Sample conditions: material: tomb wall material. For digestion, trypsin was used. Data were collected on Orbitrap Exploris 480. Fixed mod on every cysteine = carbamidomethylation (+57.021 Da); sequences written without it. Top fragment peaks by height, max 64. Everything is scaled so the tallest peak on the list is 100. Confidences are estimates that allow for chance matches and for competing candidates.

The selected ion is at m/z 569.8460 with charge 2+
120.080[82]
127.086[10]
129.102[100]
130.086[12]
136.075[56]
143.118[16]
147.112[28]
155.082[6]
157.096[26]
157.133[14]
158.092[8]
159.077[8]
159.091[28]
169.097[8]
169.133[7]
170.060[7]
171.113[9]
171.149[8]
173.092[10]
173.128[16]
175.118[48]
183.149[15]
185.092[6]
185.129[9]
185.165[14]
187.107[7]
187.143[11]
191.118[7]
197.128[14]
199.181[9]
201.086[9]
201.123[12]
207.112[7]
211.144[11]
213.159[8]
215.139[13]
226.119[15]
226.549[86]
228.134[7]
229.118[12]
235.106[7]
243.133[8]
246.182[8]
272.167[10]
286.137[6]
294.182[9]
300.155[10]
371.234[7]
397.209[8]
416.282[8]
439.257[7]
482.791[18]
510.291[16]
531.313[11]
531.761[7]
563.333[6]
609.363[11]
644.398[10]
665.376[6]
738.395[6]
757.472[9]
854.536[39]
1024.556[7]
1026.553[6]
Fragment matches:
147.112 y1 +K
246.182 y2 +V
416.282 y4 +AV
531.313 y5 +D
644.398 y6 +L
757.472 y7 +L
854.536 y8 +P
157.096 b2 +GV
130.086 y1-NH3
482.791 y9-H2O++
129.102 a2
286.137 int DAV
300.155 int LDA
439.257 int PLLD
510.291 int PLLDA
609.363 int PLLDAV
Interpretation: GVQPLLDAVVK
P(correct): 0.99
Modifications: none; Monoisotopic mass: 1137.6758 Da; Mass error: +1.5 ppm; Explained intensity: 31%; Bonds covered: 8 of 10; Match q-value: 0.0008; Order taken from the database: G1-V2, A8-V9